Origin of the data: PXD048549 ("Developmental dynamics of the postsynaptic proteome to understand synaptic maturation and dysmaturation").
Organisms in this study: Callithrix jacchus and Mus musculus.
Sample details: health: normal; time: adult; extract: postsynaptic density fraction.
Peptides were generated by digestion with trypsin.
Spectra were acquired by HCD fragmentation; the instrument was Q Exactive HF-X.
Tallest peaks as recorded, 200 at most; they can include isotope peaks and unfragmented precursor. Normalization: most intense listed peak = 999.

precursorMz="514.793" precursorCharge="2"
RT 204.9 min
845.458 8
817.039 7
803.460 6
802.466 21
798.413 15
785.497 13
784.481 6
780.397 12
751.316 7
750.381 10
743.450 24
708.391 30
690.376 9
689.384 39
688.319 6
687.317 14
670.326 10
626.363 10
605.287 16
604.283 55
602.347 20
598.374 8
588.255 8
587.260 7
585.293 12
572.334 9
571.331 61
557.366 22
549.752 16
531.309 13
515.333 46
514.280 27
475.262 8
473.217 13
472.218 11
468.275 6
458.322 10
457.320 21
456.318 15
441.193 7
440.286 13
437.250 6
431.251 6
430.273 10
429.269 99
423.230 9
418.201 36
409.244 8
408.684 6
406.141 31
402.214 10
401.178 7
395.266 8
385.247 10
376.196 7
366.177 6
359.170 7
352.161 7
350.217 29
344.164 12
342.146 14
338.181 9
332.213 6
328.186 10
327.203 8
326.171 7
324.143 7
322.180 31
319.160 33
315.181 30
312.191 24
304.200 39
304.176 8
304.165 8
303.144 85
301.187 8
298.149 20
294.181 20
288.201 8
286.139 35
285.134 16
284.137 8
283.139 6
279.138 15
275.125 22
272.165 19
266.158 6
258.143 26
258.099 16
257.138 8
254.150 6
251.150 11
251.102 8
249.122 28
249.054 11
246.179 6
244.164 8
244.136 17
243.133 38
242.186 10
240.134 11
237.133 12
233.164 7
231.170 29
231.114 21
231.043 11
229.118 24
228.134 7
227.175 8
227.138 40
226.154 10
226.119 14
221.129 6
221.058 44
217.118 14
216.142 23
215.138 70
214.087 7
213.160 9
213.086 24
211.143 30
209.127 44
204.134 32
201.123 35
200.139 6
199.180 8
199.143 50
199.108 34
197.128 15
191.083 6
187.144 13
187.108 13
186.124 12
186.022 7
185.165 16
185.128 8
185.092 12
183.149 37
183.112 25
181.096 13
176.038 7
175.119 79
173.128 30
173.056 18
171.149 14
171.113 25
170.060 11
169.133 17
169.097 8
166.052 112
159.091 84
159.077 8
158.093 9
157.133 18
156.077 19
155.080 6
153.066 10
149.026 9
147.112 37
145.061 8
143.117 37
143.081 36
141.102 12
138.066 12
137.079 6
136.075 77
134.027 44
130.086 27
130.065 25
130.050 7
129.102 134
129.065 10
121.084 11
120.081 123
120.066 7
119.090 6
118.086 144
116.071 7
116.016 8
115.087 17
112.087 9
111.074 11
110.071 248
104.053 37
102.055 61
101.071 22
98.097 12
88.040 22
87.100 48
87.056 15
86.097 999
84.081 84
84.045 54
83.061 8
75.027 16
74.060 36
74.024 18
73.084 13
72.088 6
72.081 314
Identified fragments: y1 = 118.086 | y2 = 231.170 | y3 = 332.213 | y4 = 429.269 | y5 = 557.366 | y6 = 743.450 | b2 = 173.056 | b3 = 286.139 | b4 = 472.218 | b7 = 798.413 | y2-H2O = 213.160 | b7-H2O = 780.397 | a1 = 88.040 | a2 = 145.061 | a3 = 258.143 | internal PTL-H2O = 294.181 | internal PTL = 312.191 | internal KPT = 327.203 | internal KPTL = 440.286 | Imm-V = 72.081 | Imm-T = 74.060 | Imm-K-NH3 = 84.081 | Imm-L/I = 86.097 | Imm-W = 159.091 | Imm-V 13C = 73.084 | Imm-L/I 13C = 87.100 | y1 13C = 119.090 | y4 13C = 430.273
Putative IDs:
* DGIWKPTLV 65%
Measured neutral mass: 1027.571 Da